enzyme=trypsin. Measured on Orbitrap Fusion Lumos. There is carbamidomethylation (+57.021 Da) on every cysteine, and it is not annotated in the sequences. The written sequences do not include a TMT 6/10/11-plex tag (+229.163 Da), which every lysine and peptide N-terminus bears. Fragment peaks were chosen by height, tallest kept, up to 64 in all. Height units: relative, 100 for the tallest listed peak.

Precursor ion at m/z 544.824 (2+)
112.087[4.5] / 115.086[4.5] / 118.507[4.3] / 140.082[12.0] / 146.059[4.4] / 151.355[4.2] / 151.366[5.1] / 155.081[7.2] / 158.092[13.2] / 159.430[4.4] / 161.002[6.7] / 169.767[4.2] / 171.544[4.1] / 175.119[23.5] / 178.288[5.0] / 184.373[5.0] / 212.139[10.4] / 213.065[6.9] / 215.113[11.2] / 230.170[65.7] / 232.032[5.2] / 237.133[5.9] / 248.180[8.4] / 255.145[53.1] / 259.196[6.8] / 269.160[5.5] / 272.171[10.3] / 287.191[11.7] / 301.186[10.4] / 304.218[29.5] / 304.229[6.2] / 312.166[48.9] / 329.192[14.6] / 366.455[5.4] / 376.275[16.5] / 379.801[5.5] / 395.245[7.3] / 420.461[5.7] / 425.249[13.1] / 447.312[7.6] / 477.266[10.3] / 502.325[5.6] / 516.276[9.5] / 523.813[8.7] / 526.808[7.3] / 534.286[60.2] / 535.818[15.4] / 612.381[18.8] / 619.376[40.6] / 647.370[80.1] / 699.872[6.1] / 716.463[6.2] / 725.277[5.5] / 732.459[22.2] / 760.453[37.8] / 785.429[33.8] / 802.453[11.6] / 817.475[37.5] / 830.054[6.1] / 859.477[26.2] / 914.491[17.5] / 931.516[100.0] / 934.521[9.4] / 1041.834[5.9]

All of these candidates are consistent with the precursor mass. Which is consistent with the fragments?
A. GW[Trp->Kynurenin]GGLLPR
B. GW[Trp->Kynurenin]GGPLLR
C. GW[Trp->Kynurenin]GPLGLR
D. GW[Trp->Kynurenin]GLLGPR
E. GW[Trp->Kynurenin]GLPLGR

Answer: D (GW[Trp->Kynurenin]GLLGPR). Matched b and y ions by option: 8 for A, 6 for B, 6 for C, 11 for D and 7 for E.

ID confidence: probable, 90%
Ions assigned:
y1+ 175.12
y2+ 272.17
y3+ 329.19
y6+ 612.38
y7+ 802.45
b1+ 287.19
b2+ 477.27
b3+ 534.29
b4+ 647.37
b5+ 760.45
b6+ 817.48
y1-NH3+ 158.09
y2-NH3+ 255.15
y3-NH3+ 312.17
y4-NH3+ 425.25
y7-NH3+ 785.43
b3-H2O+ 516.28
a1+ 259.20
a4+ 619.38
a5+ 732.46
precursor-H2O++ 535.82
GP internal 155.08
Imm-R-NH3 112.09
whole tag 230.17